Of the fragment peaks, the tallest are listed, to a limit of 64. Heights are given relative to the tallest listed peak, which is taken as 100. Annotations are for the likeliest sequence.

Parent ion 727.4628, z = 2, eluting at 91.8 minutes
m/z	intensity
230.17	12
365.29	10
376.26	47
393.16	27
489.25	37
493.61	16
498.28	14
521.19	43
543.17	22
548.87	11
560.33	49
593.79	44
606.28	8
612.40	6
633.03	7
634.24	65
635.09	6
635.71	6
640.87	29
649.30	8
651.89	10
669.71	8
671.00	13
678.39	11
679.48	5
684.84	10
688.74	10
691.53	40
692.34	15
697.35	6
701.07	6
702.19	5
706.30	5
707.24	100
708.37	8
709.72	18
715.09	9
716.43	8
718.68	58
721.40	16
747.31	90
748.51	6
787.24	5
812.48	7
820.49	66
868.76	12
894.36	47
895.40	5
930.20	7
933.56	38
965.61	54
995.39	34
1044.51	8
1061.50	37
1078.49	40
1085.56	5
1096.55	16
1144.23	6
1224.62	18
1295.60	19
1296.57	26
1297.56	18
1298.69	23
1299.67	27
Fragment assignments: y4 (707.24); b4 (747.31); y5 (820.49); b3 (634.24); parent-H2O++ (718.68); b6 (965.61); y3 (560.33); y1 (376.26); b5 (894.36); b2 (521.19); b7 (1078.49); y6 (933.56); y2 (489.25); y7 (1061.50); b1 (393.16); a1 (365.29); y7-NH3 (1044.51); y4 iso1 (708.37); a3 (606.28); b3 iso1 (635.09); b5 iso1 (895.40)
First choice: (tmt)-YQLLFALK(tmt) [0.99]
Mods: a TMT 6/10/11-plex tag on the N-terminus and a TMT 6/10/11-plex tag on K8 | Elemental formula: C66[13C]8H118N12[15N]2O15 | Bonds covered: 7 of 7 | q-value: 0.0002 | Source protein: Tudor-interacting repair regulator protein (Nudt16l1, Q8VHN8) | Organism: Mus musculus | Order not fixed by the main ion series: none

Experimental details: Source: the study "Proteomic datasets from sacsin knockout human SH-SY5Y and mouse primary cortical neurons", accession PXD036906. Sample: Mus musculus. Protein cleavage by trypsin. Fragmentation was done with CID. Fragments were measured at unit resolution, so match them within 0.5 m/z.